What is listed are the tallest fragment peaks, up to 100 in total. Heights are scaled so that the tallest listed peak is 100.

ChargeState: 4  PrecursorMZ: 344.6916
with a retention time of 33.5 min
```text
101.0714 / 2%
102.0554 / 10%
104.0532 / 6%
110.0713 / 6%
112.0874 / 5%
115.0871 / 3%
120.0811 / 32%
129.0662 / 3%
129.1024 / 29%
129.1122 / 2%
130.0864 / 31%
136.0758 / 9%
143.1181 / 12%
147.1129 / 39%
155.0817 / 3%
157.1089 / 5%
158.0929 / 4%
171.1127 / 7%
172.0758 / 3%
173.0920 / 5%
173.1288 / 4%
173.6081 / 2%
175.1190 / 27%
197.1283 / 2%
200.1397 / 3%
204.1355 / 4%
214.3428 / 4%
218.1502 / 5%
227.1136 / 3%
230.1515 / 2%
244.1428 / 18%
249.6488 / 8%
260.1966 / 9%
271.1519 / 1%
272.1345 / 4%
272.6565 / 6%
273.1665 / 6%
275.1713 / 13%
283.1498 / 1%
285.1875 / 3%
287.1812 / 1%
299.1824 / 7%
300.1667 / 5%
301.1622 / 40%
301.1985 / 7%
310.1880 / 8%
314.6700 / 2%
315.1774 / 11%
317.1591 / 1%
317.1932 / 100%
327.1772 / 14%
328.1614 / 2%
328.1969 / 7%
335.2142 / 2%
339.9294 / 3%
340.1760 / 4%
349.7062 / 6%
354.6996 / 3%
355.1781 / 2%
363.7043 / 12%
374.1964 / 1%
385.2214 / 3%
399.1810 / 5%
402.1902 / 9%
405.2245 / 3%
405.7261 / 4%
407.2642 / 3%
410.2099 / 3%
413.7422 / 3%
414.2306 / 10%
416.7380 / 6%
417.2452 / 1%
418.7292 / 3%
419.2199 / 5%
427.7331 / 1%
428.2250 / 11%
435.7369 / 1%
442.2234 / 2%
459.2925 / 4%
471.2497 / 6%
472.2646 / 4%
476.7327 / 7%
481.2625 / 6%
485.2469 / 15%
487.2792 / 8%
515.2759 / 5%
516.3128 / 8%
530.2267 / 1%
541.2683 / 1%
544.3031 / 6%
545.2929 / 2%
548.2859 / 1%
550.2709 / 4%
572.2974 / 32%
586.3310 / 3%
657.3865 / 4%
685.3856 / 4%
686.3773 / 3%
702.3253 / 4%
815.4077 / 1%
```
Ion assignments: y1 +K at 147.11, y2 +L at 260.20, y3 +F at 407.26, y3++ at 204.14, b2 +NR at 271.15, b4++ +AR at 249.65, b5++ +V at 299.18, b6++ +E at 363.70, b7++ +E at 428.23, b8++ +N at 485.25, y1-H2O at 129.10, y1-NH3 at 130.09, y9-H2O++ at 544.30, b4-NH3 at 481.26, b6-H2O++ at 354.70, b7-H2O++ at 419.22, b8-NH3++ at 476.73, b9-NH3++ at 550.27, int RVE at 385.22, E immonium at 102.06, R-NH3 immonium at 112.09, F immonium at 120.08, R immonium at 129.11
Candidate: NRARVEENFLK
Posterior probability: 0.99
Chemical formula: C59H98N20O18
Calculated monoisotopic mass: 1374.7368 Da
Error: +0.4 ppm
Explained intensity: 32%
Source protein: PAT complex subunit CCDC47 (Ccdc47, Q9D024)
Residues: 409-419
Taxon: Mus musculus
Precursor neutral mass: 1374.737 Da
Order not fixed by the main ion series: N1-R2, A3-R4

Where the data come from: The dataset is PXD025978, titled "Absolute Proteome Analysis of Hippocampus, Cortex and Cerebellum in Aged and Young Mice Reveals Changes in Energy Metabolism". Organism(s): Mus musculus. The proteins had been digested by trypsin. Tandem mass spectra were obtained on Q Exactive HF by means of HCD fragmentation.